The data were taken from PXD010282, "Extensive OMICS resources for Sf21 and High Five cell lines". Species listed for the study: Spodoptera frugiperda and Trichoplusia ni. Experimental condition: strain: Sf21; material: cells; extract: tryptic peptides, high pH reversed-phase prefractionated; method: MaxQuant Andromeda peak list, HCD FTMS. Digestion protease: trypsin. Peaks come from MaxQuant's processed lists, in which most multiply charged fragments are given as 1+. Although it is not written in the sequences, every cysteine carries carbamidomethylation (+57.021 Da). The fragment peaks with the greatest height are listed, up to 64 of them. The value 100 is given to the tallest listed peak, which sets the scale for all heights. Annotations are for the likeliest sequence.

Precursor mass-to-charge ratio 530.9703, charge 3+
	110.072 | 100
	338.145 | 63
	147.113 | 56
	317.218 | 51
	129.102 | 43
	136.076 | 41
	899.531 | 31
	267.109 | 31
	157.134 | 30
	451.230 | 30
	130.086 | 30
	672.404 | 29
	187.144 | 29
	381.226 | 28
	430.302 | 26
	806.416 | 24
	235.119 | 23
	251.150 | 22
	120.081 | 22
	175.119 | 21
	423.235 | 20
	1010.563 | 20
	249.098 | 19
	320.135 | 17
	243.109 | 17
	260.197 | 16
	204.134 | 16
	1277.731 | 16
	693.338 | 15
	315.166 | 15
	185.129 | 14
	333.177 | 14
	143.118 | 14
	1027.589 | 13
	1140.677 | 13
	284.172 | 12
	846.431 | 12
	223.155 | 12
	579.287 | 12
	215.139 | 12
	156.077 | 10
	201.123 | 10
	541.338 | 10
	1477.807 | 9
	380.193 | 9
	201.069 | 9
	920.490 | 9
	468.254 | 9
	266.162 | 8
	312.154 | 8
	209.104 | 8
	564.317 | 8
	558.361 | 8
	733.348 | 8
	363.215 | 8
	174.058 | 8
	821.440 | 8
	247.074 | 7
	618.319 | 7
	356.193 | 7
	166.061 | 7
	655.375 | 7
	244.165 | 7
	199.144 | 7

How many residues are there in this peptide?
A total of 15 residues.

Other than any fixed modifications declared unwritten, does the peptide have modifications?
Nope.

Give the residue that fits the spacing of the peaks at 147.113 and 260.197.
Between the peaks lies a gap of 113.084, matching leucine or isoleucine (L/I), for which the residue mass is 113.084.

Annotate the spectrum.
110.072 imm(H), 338.145 int(AEH), 147.113 y1, 317.218 y3, 129.102 y1-H2O, 899.531 y9, 267.109 int(EH), 157.134 a2, 451.230 b4, 130.086 y1-NH3, 672.404 y6, 430.302 y4, 806.416 b8, 251.150 int(HL), 423.235 a4, 1010.563 y10-NH3, 249.098 int(EH-H2O), 320.135 int(AEH-H2O), 243.109 int(NQ), 260.197 y2, 1277.731 y12, 185.129 b2, 1027.589 y10, 1140.677 y11, 223.155 int(HL-CO), 541.338 y5-NH3, 1477.807 y14, 380.193 int(EHL), 564.317 b5, 558.361 y5, 356.193 int(LNQ), 655.375 y6-NH3

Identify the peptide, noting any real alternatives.
IAEHLQGGLNQIGLK (firm)

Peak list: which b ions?
b2, b4, b5 and b8.

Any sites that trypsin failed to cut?
No.

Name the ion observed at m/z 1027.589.
The peak at m/z 1027.589 is the ion y10, which here means the last 10 residues (QGGLNQIGLK), charge 1+.